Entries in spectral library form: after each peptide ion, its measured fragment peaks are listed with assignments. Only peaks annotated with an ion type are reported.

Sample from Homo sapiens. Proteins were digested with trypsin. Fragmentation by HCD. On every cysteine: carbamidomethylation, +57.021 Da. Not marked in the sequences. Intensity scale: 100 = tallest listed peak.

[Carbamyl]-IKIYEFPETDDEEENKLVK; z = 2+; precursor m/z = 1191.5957
m/z:1545.7267 | RelativeIntensity:100 | ion:y13
m/z:285.1916 | RelativeIntensity:55 | ion:b2
m/z:398.2748 | RelativeIntensity:36 | ion:b3
m/z:1692.8020 | RelativeIntensity:28 | ion:y14
m/z:1984.9103 | RelativeIntensity:16 | ion:y16
m/z:406.1963 | RelativeIntensity:13 | ion:IYE internal
m/z:268.1649 | RelativeIntensity:13 | ion:b2-NH3
m/z:1183.0748 | RelativeIntensity:12 | ion:prec-NH3^2+
m/z:293.1134 | RelativeIntensity:12 | ion:YE internal
m/z:1821.8588 | RelativeIntensity:11 | ion:y15
m/z:2098.0005 | RelativeIntensity:10 | ion:y17
m/z:381.2480 | RelativeIntensity:9 | ion:b3-NH3
m/z:1319.6312 | RelativeIntensity:9 | ion:y11
m/z:553.2660 | RelativeIntensity:8 | ion:IYEF internal
m/z:773.8643 | RelativeIntensity:8 | ion:y13^2+ isotope
m/z:1049.4940 | RelativeIntensity:8 | ion:y17^2+
m/z:440.1801 | RelativeIntensity:8 | ion:YEF internal
m/z:601.4034 | RelativeIntensity:7 | ion:y5
m/z:1103.5541 | RelativeIntensity:7 | ion:y9
m/z:690.3798 | RelativeIntensity:7 | ion:b5
m/z:1528.7006 | RelativeIntensity:6 | ion:y13-NH3
m/z:820.4247 | RelativeIntensity:6 | ion:b6-NH3
m/z:773.3634 | RelativeIntensity:6 | ion:y13^2+
m/z:1675.7576 | RelativeIntensity:6 | ion:y14-NH3
m/z:277.1533 | RelativeIntensity:6 | ion:IY internal
m/z:359.2644 | RelativeIntensity:6 | ion:y3
m/z:242.1855 | RelativeIntensity:6 | ion:KI internal
m/z:1527.7069 | RelativeIntensity:5 | ion:y13-H2O
m/z:837.4422 | RelativeIntensity:5 | ion:b6
m/z:988.5321 | RelativeIntensity:5 | ion:y8
m/z:1182.5944 | RelativeIntensity:4 | ion:prec-H2O^2+
m/z:1448.6575 | RelativeIntensity:3 | ion:y12
Conf.: 0.99

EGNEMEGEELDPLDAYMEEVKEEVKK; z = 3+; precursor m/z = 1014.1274
m/z:904.4612 | RelativeIntensity:100 | ion:y15^2+
m/z:1176.0696 | RelativeIntensity:72 | ion:y20^2+
m/z:412.1454 | RelativeIntensity:68 | ion:b4-H2O
m/z:1807.9139 | RelativeIntensity:44 | ion:y15
m/z:1240.5972 | RelativeIntensity:43 | ion:y21^2+
m/z:283.1032 | RelativeIntensity:43 | ion:b3-H2O
m/z:1083.0376 | RelativeIntensity:32 | ion:y18^2+
m/z:1018.5184 | RelativeIntensity:31 | ion:y17^2+
m/z:430.1565 | RelativeIntensity:31 | ion:b4
m/z:326.1701 | RelativeIntensity:29 | ion:LDP internal
m/z:1248.6494 | RelativeIntensity:28 | ion:y10
m/z:1482.7415 | RelativeIntensity:27 | ion:y12
m/z:301.1144 | RelativeIntensity:23 | ion:b3
m/z:244.0926 | RelativeIntensity:22 | ion:NE internal
m/z:1306.1141 | RelativeIntensity:20 | ion:y22^2+
m/z:1117.6077 | RelativeIntensity:18 | ion:y9
m/z:1231.5968 | RelativeIntensity:18 | ion:y21-H2O^2+
m/z:1411.7159 | RelativeIntensity:18 | ion:y11
m/z:1597.7643 | RelativeIntensity:18 | ion:y13
m/z:760.4581 | RelativeIntensity:18 | ion:y6
m/z:275.2071 | RelativeIntensity:17 | ion:y2
m/z:543.1888 | RelativeIntensity:17 | ion:b5-H2O
m/z:316.1151 | RelativeIntensity:15 | ion:EGE internal
m/z:261.0902 | RelativeIntensity:15 | ion:EM internal
m/z:690.2352 | RelativeIntensity:15 | ion:b6
m/z:561.1945 | RelativeIntensity:14 | ion:b5
m/z:988.5637 | RelativeIntensity:14 | ion:y8
m/z:741.8814 | RelativeIntensity:12 | ion:y12^2+
m/z:859.5313 | RelativeIntensity:12 | ion:y7
m/z:226.0819 | RelativeIntensity:12 | ion:NE-H2O internal
m/z:1147.5587 | RelativeIntensity:11 | ion:y19^2+
Conf.: 0.98

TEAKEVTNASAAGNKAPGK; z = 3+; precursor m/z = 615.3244
m/z:301.1875 | RelativeIntensity:100 | ion:y3
m/z:231.0979 | RelativeIntensity:76 | ion:b2
m/z:129.1025 | RelativeIntensity:75 | ion:y1-H2O
m/z:671.3836 | RelativeIntensity:65 | ion:y7
m/z:742.4201 | RelativeIntensity:61 | ion:y8
m/z:813.4592 | RelativeIntensity:56 | ion:y9
m/z:203.1029 | RelativeIntensity:48 | ion:a2
m/z:900.4885 | RelativeIntensity:41 | ion:y10
m/z:372.2226 | RelativeIntensity:41 | ion:y4
m/z:507.2506 | RelativeIntensity:35 | ion:b10-H2O^2+
m/z:807.4318 | RelativeIntensity:30 | ion:y17^2+
m/z:147.1132 | RelativeIntensity:27 | ion:y1
m/z:707.8683 | RelativeIntensity:27 | ion:y15^2+
m/z:472.7398 | RelativeIntensity:27 | ion:b9^2+
m/z:450.7488 | RelativeIntensity:26 | ion:y10^2+
m/z:407.2315 | RelativeIntensity:26 | ion:y9^2+
m/z:442.2390 | RelativeIntensity:25 | ion:y10-NH3^2+
m/z:772.3953 | RelativeIntensity:25 | ion:b16^2+
m/z:200.1392 | RelativeIntensity:24 | ion:AK internal
m/z:371.7148 | RelativeIntensity:24 | ion:y8^2+
m/z:609.6514 | RelativeIntensity:22 | ion:prec-NH3^3+
m/z:371.2041 | RelativeIntensity:21 | ion:AGNK internal
m/z:437.2214 | RelativeIntensity:19 | ion:b8^2+
m/z:204.1343 | RelativeIntensity:18 | ion:y2
m/z:658.3357 | RelativeIntensity:18 | ion:b6
m/z:243.1100 | RelativeIntensity:18 | ion:AGN internal
m/z:759.3848 | RelativeIntensity:17 | ion:b7
m/z:302.1365 | RelativeIntensity:15 | ion:b3
m/z:559.2754 | RelativeIntensity:14 | ion:b5
m/z:130.0866 | RelativeIntensity:14 | ion:y1-NH3
m/z:609.3220 | RelativeIntensity:14 | ion:prec-H2O^3+
m/z:428.7115 | RelativeIntensity:14 | ion:b8-NH3^2+
m/z:944.4770 | RelativeIntensity:13 | ion:b9
m/z:428.2156 | RelativeIntensity:13 | ion:b8-H2O^2+
m/z:873.4404 | RelativeIntensity:12 | ion:b8
m/z:336.1965 | RelativeIntensity:12 | ion:y7^2+
m/z:771.9242 | RelativeIntensity:11 | ion:y16^2+
m/z:159.0767 | RelativeIntensity:11 | ion:AS internal
m/z:971.5356 | RelativeIntensity:11 | ion:y11
m/z:643.3470 | RelativeIntensity:11 | ion:y14^2+
m/z:763.3923 | RelativeIntensity:10 | ion:b16-H2O^2+
m/z:593.8152 | RelativeIntensity:10 | ion:y13^2+
m/z:516.2565 | RelativeIntensity:10 | ion:b10^2+
m/z:226.1200 | RelativeIntensity:10 | ion:APG internal
m/z:299.1732 | RelativeIntensity:10 | ion:y6-NH3^2+
m/z:216.0990 | RelativeIntensity:8 | ion:TN internal
Conf.: 0.99

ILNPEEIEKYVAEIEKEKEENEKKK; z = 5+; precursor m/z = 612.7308
m/z:199.1806 | RelativeIntensity:100 | ion:a2
m/z:227.1755 | RelativeIntensity:52 | ion:b2
m/z:907.1411 | RelativeIntensity:39 | ion:y22^3+
m/z:866.4609 | RelativeIntensity:36 | ion:y14^2+
m/z:129.1025 | RelativeIntensity:27 | ion:y1-H2O
m/z:831.7838 | RelativeIntensity:17 | ion:y20^3+
m/z:915.9881 | RelativeIntensity:14 | ion:y15^2+
m/z:136.0758 | RelativeIntensity:14 | ion:Y immonium
m/z:700.8602 | RelativeIntensity:14 | ion:y11-H2O^2+
m/z:874.7858 | RelativeIntensity:12 | ion:y21^3+
m/z:341.2167 | RelativeIntensity:12 | ion:b3
m/z:830.9403 | RelativeIntensity:10 | ion:y13^2+
m/z:766.9177 | RelativeIntensity:9 | ion:y12^2+ isotope
m/z:147.1130 | RelativeIntensity:8 | ion:y1
m/z:997.5265 | RelativeIntensity:8 | ion:y16^2+
m/z:766.4169 | RelativeIntensity:8 | ion:y12^2+
m/z:665.3555 | RelativeIntensity:7 | ion:y16^3+
m/z:356.1455 | RelativeIntensity:6 | ion:PEE internal
m/z:904.4695 | RelativeIntensity:6 | ion:y7
m/z:645.3550 | RelativeIntensity:6 | ion:y10^2+
m/z:788.7570 | RelativeIntensity:6 | ion:y19^3+
m/z:275.2077 | RelativeIntensity:5 | ion:y2
m/z:610.9979 | RelativeIntensity:5 | ion:y15^3+
m/z:130.0863 | RelativeIntensity:5 | ion:y1-NH3
m/z:581.3046 | RelativeIntensity:5 | ion:y9^2+
Conf.: 0.99